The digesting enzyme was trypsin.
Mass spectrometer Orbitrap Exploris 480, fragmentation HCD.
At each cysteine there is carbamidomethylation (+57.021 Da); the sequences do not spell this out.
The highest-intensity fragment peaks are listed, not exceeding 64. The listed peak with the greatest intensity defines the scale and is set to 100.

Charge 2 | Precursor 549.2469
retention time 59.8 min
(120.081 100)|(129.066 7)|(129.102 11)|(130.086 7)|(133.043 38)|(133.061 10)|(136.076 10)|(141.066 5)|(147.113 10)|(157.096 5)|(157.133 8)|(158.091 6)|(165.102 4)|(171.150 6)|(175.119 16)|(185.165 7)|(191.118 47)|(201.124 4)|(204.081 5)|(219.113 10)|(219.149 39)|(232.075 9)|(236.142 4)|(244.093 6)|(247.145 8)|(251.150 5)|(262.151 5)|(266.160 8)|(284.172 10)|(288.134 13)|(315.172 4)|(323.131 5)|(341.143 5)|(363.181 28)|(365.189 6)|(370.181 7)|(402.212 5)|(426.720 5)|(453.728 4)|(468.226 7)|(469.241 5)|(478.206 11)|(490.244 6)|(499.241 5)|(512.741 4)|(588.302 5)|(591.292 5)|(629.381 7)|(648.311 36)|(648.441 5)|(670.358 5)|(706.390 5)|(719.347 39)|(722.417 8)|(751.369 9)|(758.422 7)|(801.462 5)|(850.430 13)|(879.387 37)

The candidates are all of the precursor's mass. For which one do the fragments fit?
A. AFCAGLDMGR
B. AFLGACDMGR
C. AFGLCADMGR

A
For the b and y ions, the match counts are 8 for A, 5 for B and 5 for C.

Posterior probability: 0.99
Ions assigned: 120.081 -> imm F; 191.118 -> a2; 719.347 -> y7; 133.043 -> imm C(cam); 879.387 -> y8; 648.311 -> y6; 363.181 -> y3; 175.119 -> y1; 478.206 -> y4; 219.113 -> b2; 232.075 -> internal-CA; 129.066 -> internal-AG; 158.091 -> y1-NH3; 204.081 -> internal-CA-CO; 591.292 -> y5